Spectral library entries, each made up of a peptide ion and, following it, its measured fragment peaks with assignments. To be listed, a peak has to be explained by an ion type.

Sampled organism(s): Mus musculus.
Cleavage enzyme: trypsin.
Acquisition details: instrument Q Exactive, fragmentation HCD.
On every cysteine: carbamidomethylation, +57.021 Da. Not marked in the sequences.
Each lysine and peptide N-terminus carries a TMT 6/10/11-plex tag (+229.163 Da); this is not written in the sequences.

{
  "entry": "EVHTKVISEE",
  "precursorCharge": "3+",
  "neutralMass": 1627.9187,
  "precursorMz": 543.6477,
  "mz": [102.055,110.072,148.060,230.170,259.092,298.174,331.218,339.692,348.697,359.213,430.287,458.281,527.327,558.381,576.861,595.340,633.402],
  "rel": [5.4,41.4,11.0,100.0,9.1,31.2,7.3,13.6,19.3,30.2,9.6,41.5,20.3,5.7,9.4,9.4,3.8],
  "label": ["immonium E","immonium H","y1","intact tag","y2-H2O","b3²⁺","a1","b4-H2O²⁺","b4²⁺","b1","a2","b2","b5²⁺","TKV internal","b6²⁺","b3","b7²⁺"]
}
How sure: firm